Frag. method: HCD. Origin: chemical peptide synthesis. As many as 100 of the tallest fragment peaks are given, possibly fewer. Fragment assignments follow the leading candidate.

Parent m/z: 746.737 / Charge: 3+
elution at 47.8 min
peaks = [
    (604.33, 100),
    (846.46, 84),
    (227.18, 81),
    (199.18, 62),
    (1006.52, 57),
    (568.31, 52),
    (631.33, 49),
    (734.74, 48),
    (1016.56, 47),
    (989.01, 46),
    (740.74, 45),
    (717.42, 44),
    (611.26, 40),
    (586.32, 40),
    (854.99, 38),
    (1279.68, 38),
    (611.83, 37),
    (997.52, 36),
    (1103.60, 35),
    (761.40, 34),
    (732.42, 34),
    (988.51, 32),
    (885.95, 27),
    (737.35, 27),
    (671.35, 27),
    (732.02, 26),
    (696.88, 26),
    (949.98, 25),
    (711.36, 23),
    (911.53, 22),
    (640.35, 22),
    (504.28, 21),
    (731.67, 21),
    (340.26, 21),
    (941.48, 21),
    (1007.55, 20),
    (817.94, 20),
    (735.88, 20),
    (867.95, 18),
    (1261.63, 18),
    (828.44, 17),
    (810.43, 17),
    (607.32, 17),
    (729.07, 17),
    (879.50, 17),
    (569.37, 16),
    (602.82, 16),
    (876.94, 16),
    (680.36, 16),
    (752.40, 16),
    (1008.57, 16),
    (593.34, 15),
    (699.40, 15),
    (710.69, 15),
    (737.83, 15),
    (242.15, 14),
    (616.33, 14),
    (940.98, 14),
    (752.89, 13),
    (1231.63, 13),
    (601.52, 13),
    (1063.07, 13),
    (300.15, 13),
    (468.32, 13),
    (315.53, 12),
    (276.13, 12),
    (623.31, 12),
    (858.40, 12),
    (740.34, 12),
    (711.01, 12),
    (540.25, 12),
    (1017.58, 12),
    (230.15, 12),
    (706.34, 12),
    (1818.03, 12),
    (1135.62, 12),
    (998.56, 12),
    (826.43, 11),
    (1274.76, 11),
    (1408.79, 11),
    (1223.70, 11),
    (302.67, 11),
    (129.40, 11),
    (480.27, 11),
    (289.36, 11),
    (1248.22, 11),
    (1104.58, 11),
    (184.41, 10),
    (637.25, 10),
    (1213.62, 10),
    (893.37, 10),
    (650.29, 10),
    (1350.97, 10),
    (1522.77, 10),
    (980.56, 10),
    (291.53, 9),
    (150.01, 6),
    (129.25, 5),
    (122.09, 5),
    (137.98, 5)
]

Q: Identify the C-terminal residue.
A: Lysine (K)

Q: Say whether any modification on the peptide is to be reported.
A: No modifications to list.

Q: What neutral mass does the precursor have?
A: 2237.189 Da, i.e. (m/z − 1.00728) × 3.

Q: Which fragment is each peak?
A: 199.18: a2, 227.18: b2, 230.15: y2-H2O, 242.15: internal LQ, 276.13: internal FQ, 302.67: y6²⁺, 340.26: b3, 468.32: b4, 480.27: y9²⁺, 569.37: b5, 586.32: y6-H2O, 604.33: y6, 607.32: y12-H2O²⁺, 616.33: y12²⁺, 671.35: y13-H2O²⁺, 680.36: y13²⁺, 699.40: y7-H2O, 717.42: y7, 732.42: b6, 740.74: precursor-H2O³⁺, 826.43: y15-H2O²⁺, 828.44: y8-H2O, 846.46: y8, 876.94: y16-H2O²⁺, 879.50: b7, 885.95: y16²⁺, 940.98: y17-H2O²⁺, 941.48: y17-H2O²⁺ M+1, 949.98: y17²⁺, 997.52: y18-H2O²⁺, 998.56: y10-H2O, 1006.52: y18²⁺, 1007.55: b8, 1016.56: y10, 1063.07: y19²⁺, 1103.60: y11, 1135.62: b9, 1213.62: y12-H2O, 1231.63: y12, 1279.68: b11

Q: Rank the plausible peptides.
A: IILQTYFQQSGLELPTASTK
Probability: 0.99

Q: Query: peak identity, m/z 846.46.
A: That peak, m/z 846.46, is y8: the last 8 residues (ELPTASTK), charge 1+.

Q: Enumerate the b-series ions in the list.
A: b2, b3, b4, b5, b6, b7, b8, b9 and b11.

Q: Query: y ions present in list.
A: y6, y7, y8, y9, y10, y11, y12, y13, y16, y17, y18 and y19.